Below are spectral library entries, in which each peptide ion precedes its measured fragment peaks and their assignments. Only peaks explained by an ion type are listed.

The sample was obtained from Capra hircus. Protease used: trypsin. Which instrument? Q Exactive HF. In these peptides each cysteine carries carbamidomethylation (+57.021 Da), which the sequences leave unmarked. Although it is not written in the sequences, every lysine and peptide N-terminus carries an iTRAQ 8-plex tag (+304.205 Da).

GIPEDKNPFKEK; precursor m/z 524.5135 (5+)
102.055 ; intensité 13 (Imm-E)
305.209 ; intensité 25 (intact tag)
342.129 ; intensité 14 (internal-PED)
362.230 ; intensité 100 (b1)
447.319 ; intensité 26 (a2)
451.317 ; intensité 22 (y1)
475.314 ; intensité 45 (b2)
506.829 ; intensité 19 (y3 2+)
562.348 ; intensité 6 (y2-H2O)
580.360 ; intensité 21 (y2)
624.868 ; intensité 5 (b6 2+)
628.890 ; intensité 20 (y5 2+)
681.893 ; intensité 8 (b7 2+)
How sure: very strong

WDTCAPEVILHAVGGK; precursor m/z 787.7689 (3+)
110.071 ; intensité 100 (Imm-H)
199.108 ; intensité 10 (internal-PE-CO)
209.104 ; intensité 23 (internal-HA)
227.103 ; intensité 39 (internal-PE)
251.151 ; intensité 9 (internal-LH)
305.210 ; intensité 13 (intact tag)
436.770 ; intensité 8 (y6 2+)
437.269 ; intensité 8 (y6 2+ 13C)
451.313 ; intensité 11 (y1)
491.286 ; intensité 13 (b1)
508.338 ; intensité 14 (y2)
565.360 ; intensité 43 (y3)
606.318 ; intensité 21 (b2)
664.425 ; intensité 27 (y4)
735.461 ; intensité 33 (y5)
867.402 ; intensité 17 (b4)
872.526 ; intensité 19 (y6)
938.433 ; intensité 63 (b5)
1164.516 ; intensité 29 (b7)
1263.594 ; intensité 25 (b8)
1376.685 ; intensité 13 (b9)
How sure: very strong

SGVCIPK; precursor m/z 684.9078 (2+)
133.043 ; intensité 17 (Imm-C(cam))
317.128 ; intensité 4 (internal-GVC)
392.241 ; intensité 20 (b1)
431.253 ; intensité 5 (b2-H2O)
449.264 ; intensité 28 (b2)
451.316 ; intensité 16 (y1)
520.338 ; intensité 21 (a3)
548.367 ; intensité 100 (y2)
661.451 ; intensité 4 (y3)
680.365 ; intensité 28 (a4)
690.355 ; intensité 6 (b4-H2O)
708.362 ; intensité 79 (b4)
793.451 ; intensité 19 (a5)
821.450 ; intensité 32 (b5)
How sure: strong

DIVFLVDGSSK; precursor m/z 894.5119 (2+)
247.144 ; intensité 2 (internal-VF)
305.208 ; intensité 7 (intact tag)
420.235 ; intensité 100 (b1)
451.314 ; intensité 11 (y1)
505.325 ; intensité 9 (a2)
533.320 ; intensité 36 (b2)
538.345 ; intensité 4 (y2)
604.393 ; intensité 6 (a3)
632.388 ; intensité 28 (b3)
682.400 ; intensité 10 (y4)
779.456 ; intensité 17 (b4)
797.425 ; intensité 6 (y5)
864.545 ; intensité 3 (a5)
892.543 ; intensité 8 (b5)
896.493 ; intensité 4 (y6)
991.601 ; intensité 2 (b6)
992.605 ; intensité 3 (b6 13C)
How sure: strong